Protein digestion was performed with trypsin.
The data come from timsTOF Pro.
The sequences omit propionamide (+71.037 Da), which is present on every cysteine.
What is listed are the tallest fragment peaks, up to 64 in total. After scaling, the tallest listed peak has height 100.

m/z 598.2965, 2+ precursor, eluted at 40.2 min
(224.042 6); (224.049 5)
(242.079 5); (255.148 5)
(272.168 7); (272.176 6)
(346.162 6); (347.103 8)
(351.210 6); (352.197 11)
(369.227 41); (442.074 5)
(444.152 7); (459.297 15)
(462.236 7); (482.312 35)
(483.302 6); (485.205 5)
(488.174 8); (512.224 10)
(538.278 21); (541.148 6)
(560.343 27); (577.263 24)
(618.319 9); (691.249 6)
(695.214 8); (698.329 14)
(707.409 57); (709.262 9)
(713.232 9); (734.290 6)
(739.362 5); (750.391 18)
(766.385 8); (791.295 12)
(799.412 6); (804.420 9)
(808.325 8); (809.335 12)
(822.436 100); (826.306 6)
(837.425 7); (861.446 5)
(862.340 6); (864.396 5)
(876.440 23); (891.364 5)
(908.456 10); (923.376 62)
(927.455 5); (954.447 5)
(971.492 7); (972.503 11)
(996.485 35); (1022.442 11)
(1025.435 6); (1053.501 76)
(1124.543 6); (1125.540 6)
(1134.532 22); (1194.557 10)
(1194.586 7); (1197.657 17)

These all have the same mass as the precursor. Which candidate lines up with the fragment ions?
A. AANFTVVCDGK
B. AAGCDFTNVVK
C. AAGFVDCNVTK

Option B.

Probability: 0.99
Assigned peaks:
- y4, 459.297
- y5, 560.343
- y6, 707.409
- y7, 822.436
- y8, 996.485
- y9, 1053.501
- y10, 1124.543
- y7-H2O, 804.420
- int(GCD), 347.103
- int(FTNV), 462.236
- y10 13C, 1125.540